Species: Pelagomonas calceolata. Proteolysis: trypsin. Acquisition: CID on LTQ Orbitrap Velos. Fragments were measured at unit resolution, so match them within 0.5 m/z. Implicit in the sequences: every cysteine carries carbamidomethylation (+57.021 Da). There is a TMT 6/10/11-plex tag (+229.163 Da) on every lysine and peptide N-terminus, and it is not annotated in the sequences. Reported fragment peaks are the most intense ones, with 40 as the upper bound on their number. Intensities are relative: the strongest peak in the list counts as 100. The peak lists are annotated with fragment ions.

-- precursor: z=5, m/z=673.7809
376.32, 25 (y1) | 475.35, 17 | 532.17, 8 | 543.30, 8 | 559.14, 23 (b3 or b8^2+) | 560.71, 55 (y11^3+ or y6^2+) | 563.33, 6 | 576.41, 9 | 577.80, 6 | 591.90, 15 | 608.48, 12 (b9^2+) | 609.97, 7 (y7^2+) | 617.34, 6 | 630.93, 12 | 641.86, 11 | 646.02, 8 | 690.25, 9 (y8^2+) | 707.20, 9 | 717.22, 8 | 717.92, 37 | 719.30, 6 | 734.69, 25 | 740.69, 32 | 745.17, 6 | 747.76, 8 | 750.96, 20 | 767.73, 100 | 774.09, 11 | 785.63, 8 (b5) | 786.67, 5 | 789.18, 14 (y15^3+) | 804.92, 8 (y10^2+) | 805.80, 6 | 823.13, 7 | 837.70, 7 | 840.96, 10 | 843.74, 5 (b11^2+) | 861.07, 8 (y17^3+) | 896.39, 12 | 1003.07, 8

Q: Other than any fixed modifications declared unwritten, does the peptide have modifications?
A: No.

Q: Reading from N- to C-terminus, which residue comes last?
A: That is lysine (K).

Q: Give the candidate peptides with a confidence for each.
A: LSELLDTDVIKADDCVGDDVKK
P(correct): 99%
Runners-up: none

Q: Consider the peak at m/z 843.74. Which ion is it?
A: The ion at m/z 843.74 is b11^2+, corresponding to the first 11 residues (LSELLDTDVIK), charge 2+.